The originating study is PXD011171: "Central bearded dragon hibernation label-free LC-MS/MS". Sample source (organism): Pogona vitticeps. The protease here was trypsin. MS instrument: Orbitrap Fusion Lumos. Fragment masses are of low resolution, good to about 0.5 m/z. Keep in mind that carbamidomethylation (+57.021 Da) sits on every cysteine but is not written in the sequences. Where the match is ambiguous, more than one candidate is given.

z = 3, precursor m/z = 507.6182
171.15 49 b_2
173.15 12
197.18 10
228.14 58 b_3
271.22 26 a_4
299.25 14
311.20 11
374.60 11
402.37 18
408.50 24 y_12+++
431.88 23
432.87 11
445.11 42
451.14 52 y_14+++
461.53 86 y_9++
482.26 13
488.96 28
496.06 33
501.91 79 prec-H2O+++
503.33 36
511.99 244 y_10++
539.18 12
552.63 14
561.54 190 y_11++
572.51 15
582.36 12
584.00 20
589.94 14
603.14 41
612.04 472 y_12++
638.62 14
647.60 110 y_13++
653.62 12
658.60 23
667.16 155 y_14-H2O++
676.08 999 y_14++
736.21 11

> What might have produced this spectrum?
GLGATVTGGHKGRGPR [99%]

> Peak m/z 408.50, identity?
At m/z 408.50 the ion is y_12+++, which denotes the last 12 residues (TVTGGHKGRGPR), charge 3+.

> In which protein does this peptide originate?
Myelin proteolipid protein isoform X1 (PLP1, A0ABM5EVG8), residues 148 to 163.

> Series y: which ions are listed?
y9, y10, y11, y12, y13 and y14.